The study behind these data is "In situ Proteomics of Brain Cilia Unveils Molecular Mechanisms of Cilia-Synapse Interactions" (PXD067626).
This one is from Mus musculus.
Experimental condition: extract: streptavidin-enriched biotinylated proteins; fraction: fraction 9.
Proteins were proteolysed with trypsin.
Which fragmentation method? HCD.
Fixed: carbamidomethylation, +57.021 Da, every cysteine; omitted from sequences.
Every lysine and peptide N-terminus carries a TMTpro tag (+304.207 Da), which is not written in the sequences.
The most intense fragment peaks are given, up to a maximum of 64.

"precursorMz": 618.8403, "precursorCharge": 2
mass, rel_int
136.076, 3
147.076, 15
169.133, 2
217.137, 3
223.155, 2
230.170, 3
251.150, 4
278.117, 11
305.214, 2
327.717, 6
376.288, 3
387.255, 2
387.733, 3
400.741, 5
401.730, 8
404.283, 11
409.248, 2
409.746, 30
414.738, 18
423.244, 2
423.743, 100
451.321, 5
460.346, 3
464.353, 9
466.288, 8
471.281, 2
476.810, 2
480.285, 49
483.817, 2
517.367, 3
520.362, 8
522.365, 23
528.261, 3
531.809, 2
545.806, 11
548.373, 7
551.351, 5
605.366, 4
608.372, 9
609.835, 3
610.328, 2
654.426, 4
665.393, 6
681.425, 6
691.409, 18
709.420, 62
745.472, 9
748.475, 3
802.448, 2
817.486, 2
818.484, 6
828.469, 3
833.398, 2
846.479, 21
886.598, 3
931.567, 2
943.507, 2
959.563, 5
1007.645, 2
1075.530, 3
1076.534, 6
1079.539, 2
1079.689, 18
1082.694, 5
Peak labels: 147.076 y1 +Q, 278.117 y2 +M, 528.261 y4 +HL, 833.398 y7 +FGT, 404.283 b1 +V, 551.351 b2 +F, 608.372 b3 +G, 709.420 b4 +T, 846.479 b5 +H, 423.743 b5 2+, 959.563 b6 +L, 480.285 b6 2+, 545.806 b7 2+ +M, 691.409 b4-H2O, 828.469 b5-H2O, 414.738 b5-H2O 2+, 471.281 b6-H2O 2+, 376.288 a1, 681.425 a4, 818.484 a5, 931.567 a6, 609.835 prec-H2O 2+, 610.328 prec-NH3 2+, 223.155 int. HL-CO, 251.150 int. HL, 305.214 intact tag
Proposed peptide: VFGTHLMQ
Probability correct: 0.99
Lower-ranked matches: n/a
Formula: C50[13C]7H90N12[15N]2O14S; Monoisotopic mass: 1235.6657 Da; Precursor mass error: +0.3 ppm; Share of listed intensity explained: 64%; Cleavages seen: 7 of 7; Protein: N-alpha-acetyltransferase 35, NatC auxiliary subunit (Naa35, Q6PHQ8); Species: Mus musculus; Neutral mass: 1235.666 Da; Residues whose order the peaks leave open: none